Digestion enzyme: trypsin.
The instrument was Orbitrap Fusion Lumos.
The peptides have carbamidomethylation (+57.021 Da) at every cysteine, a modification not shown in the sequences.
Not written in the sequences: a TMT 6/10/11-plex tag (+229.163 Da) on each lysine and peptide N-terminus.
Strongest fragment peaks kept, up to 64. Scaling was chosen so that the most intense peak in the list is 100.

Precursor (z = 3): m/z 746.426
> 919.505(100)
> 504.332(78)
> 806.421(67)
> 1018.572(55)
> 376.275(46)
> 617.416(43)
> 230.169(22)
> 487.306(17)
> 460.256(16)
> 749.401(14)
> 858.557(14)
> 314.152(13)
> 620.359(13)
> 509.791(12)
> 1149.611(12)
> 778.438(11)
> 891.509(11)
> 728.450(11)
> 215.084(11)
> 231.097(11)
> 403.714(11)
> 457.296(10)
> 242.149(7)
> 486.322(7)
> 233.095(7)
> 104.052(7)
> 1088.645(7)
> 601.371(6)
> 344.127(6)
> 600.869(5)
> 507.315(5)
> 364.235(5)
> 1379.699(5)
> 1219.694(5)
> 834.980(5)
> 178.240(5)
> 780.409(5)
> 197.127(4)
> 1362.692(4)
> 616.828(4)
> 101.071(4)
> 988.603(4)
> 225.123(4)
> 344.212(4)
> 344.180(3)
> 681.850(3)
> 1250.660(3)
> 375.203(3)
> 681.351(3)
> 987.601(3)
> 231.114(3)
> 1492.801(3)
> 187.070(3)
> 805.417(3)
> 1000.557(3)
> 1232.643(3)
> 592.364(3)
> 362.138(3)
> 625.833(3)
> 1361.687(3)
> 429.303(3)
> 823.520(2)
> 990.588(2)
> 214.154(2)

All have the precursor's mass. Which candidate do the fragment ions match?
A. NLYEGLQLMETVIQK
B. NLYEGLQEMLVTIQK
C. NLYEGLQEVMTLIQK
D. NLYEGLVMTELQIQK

D, peptide NLYEGLVMTELQIQK. b and y ion matches: 9 for A, 9 for B, 9 for C and 17 for D.

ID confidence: 0.99
What each peak is:
y1 +K 376.28
y2 +Q 504.33
y3 +I 617.42
y5 +LQ 858.56
y6 +E 987.60
y7 +T 1088.65
y8 +M 1219.69
b1 +N 344.21
b2 +L 457.30
b3 +Y 620.36
b4 +E 749.40
b5 +G 806.42
b6 +L 919.51
b7 +V 1018.57
b8 +M 1149.61
b9 +T 1250.66
b10 +E 1379.70
y2-H2O 486.32
y2-NH3 487.31
y4-NH3 728.45
b7-H2O 1000.56
b9-H2O 1232.64
b10-H2O 1361.69
a2 429.30
a3 592.36
a6 891.51
EG internal 187.07
LQ-CO internal 214.15
MT-H2O internal 215.08
TE internal 231.10
VM internal 231.11
MT internal 233.10
LQ internal 242.15
MTE-H2O internal 344.13
TEL internal 344.18
MTE internal 362.14
Imm-Q 101.07
Imm-M 104.05
whole tag 230.17
y6 iso1 988.60
b10-H2O iso1 1362.69